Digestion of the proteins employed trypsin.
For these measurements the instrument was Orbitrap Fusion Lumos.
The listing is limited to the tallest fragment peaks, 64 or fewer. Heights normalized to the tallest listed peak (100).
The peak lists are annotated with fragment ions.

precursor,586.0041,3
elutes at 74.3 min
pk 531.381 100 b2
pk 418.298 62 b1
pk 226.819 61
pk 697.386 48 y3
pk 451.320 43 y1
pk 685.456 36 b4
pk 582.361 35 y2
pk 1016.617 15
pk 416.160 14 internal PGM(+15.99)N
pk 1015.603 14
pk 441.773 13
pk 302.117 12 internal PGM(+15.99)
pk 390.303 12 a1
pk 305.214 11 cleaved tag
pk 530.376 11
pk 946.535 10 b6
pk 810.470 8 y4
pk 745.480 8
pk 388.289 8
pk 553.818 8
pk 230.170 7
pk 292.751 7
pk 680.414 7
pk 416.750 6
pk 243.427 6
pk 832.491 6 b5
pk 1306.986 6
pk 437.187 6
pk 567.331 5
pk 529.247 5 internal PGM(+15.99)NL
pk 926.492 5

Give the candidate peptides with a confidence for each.
(+304.21)-ILPGM(+15.99)NLDMK(+304.21), secure

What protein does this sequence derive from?
Succinylglutamic semialdehyde dehydrogenase (astD, Q6MRF6), residues 496 to 505.